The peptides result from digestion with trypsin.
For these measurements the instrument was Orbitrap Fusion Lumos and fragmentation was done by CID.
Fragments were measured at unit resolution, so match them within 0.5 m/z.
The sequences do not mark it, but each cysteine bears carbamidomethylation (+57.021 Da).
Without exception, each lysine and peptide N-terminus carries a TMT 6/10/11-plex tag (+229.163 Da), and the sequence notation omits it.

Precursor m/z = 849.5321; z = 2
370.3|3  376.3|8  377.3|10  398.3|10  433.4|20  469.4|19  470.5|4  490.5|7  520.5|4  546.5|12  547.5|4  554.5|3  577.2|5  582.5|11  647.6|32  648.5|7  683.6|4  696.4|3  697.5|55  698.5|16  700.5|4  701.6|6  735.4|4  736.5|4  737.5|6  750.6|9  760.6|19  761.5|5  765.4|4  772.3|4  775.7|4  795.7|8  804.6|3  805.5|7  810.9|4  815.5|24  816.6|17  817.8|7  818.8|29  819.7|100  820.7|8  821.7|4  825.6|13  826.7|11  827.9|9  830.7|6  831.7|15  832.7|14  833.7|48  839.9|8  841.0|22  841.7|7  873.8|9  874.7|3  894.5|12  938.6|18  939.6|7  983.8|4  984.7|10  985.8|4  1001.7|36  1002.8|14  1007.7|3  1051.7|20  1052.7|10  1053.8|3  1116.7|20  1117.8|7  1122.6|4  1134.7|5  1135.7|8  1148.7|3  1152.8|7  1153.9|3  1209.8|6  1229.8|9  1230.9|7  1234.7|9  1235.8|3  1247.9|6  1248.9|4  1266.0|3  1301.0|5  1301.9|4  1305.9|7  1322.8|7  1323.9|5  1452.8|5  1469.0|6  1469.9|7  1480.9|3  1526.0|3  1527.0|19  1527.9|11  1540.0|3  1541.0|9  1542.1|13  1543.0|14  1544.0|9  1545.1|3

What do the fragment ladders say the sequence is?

Precursor (2+) at m/z 849.5321: neutral mass 1697.050 Da.

Reading from the C-terminal end, the y series starts at water plus a proton (19.018):
y1 376.3: +357.3 = K(+229.16)
y2 433.4: +57.1 = G
y3 546.5: +113.1 = L/I
y4 647.6: +101.1 = T
y5 760.6: +113.0 = L/I
y7 1001.7: +241.1 = a gap that could be L/I + Q
y8 1116.7: +115.0 = D
y9 1229.8: +113.1 = L/I
y10 1301.0: +71.2 = A
Remainder from the last y ion to MH+: 397.1 = a gap that could be A + P, after taking off the terminal +229.16

b-ion ladder, read starting at the N-terminus, from a single proton (1.007):
b2 398.3: +397.3 = a gap that could be A + P, after taking off the terminal +229.16
b3 469.4: +71.1 = A
b4 582.5: +113.1 = L/I
b5 697.5: +115.0 = D
b6 825.6: +128.1 = Q
b7 938.6: +113.0 = L/I
b8 1051.7: +113.1 = L/I
b9 1152.8: +101.1 = T
b10 1266.0: +113.2 = L/I
b11 1322.8: +56.8 = G
How far from the last b ion to MH+ minus water? 357.2 = K(+229.16)

Combined: {397.3}ALDQLLTLGK. These steps give only the mass of each gap. L is written for L/I.

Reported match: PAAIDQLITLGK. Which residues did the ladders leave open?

The gap of 397.3 is (+229.16)-PA, calculated 397.253.
Whole peptide: calculated 1697.049 Da, measured 1697.050.

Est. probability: 0.99
Labelled peaks: 697.5 -> b5, 1001.7 -> y7, 647.6 -> y4, 1051.7 -> b8, 433.4 -> y2, 1116.7 -> y8, 760.6 -> y5, 469.4 -> b3, 938.6 -> b7, 698.5 -> b5 13C, 1002.8 -> y7 13C, 825.6 -> b6, 546.5 -> y3, 582.5 -> b4, 1052.7 -> b8 13C, 398.3 -> b2, 984.7 -> y7-NH3, 1229.8 -> y9, 1135.7 -> b9-NH3, 376.3 -> y1, 939.6 -> b7 13C, 1117.8 -> y8 13C, 648.5 -> y4 13C, 1152.8 -> b9, 1305.9 -> b11-NH3, 1230.9 -> y9 13C, 1322.8 -> b11, 1247.9 -> b10-H2O, 1134.7 -> b9-H2O, 1301.0 -> y10, 761.5 -> y5 13C, 1323.9 -> b11 13C, 985.8 -> y7-NH3 13C, 983.8 -> y7-H2O, 1301.9 -> y10 13C, 547.5 -> y3 13C, 470.5 -> b3 13C, 370.3 -> a2, 1153.9 -> b9 13C, 554.5 -> a4, 1266.0 -> b10